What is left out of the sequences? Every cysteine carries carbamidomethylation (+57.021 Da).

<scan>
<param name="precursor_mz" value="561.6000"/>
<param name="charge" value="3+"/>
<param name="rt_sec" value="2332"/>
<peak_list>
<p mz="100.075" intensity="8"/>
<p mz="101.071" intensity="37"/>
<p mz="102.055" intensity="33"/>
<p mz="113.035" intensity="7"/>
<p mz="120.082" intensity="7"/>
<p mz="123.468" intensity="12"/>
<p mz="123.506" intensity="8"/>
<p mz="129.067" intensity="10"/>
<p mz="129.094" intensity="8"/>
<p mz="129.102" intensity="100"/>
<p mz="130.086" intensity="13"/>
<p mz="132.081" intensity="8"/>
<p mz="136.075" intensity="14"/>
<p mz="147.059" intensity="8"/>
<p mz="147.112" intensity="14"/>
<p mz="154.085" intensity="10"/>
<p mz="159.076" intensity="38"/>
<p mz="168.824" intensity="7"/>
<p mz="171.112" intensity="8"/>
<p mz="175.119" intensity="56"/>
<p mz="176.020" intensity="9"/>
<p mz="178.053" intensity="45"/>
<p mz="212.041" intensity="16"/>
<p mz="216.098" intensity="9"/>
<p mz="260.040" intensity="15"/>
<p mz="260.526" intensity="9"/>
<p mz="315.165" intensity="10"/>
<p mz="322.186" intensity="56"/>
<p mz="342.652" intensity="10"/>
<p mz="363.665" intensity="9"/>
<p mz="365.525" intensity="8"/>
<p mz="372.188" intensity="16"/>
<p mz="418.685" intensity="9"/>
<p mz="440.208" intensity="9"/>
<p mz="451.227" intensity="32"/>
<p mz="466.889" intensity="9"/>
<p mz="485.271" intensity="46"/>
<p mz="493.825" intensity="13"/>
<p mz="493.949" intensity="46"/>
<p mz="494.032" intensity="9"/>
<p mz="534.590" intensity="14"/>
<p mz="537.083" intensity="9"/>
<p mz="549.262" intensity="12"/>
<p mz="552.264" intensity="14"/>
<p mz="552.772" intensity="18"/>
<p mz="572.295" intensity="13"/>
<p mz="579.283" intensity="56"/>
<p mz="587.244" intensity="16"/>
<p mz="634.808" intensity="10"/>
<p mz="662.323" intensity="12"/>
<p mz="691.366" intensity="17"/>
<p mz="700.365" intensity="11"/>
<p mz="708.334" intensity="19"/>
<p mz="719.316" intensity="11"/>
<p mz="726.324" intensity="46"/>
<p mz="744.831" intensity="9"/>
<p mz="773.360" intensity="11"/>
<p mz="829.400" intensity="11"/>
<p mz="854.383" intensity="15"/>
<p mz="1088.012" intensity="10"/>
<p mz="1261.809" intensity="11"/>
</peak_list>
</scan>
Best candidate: DAKGISQEQM[Oxidation]QEFR
Posterior probability: 99%
Lower-ranked matches: none
Modified residues: oxidation on M10 | Elemental formula: C69H111N21O26S | Calculated mass: 1681.7730 Da | Precursor error: +3.1 ppm | Cleavages seen: 11 of 13 | Protein's organism: Homo sapiens | Neutral mass: 1681.778 Da
Peaks accounted for: 101.07 -> immonium Q; 102.06 -> immonium E; 120.08 -> immonium F; 159.08 -> a2; 175.12 -> y1; 315.17 -> b3; 322.19 -> y2; 363.67 -> y5^2; 372.19 -> b4; 418.69 -> y6-18^2; 451.23 -> y3; 485.27 -> b5; 572.30 -> b6; 579.28 -> y4; 662.32 -> y5-64; 700.37 -> b7; 726.32 -> y5; 829.40 -> b8; 854.38 -> y6

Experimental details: Source organism: Homo sapiens. The study asks which proteins released by acute myeloid leukemia blasts, either as soluble secreted factors or in extracellular vesicles such as exosomes, might mediate apoptosis resistance as measured by the Anti-Apoptotic Index. This part holds 10 runs in two series (A and B, five each). Experimental condition: clinical group: acute myeloid leukemia; method: Q Exactive LC-MS/MS. Enzymatic digestion was performed using trypsin. The fragments were produced by HCD.